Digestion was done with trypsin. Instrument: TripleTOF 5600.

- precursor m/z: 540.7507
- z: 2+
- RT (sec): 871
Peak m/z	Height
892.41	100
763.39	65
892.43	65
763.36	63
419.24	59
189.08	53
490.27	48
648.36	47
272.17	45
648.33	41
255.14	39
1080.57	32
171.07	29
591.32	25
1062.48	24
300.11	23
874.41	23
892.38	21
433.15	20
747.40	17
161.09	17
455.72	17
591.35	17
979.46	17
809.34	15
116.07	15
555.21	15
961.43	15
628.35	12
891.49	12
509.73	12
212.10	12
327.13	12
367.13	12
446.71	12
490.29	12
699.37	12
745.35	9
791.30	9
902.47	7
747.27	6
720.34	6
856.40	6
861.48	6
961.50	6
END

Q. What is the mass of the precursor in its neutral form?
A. 1079.487 Da, i.e. (m/z − 1.00728) × 2.

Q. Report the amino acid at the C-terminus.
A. It is arginine (R).

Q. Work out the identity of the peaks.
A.
272.17 → y2
419.24 → y3
490.27 → y4
591.32 → y5
648.36 → y6
763.36 → y7
892.41 → y8
446.71 → y8++
979.46 → y9
189.08 → b2
433.15 → b4
809.34 → b8
255.14 → y2-NH3
745.35 → y7-H2O
874.41 → y8-H2O
961.43 → y9-H2O
161.09 → a2

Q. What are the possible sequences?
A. TSEDGTAFPR
Reliability: 99%

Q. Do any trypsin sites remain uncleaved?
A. No missed sites.

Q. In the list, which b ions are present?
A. b2, b4 and b8.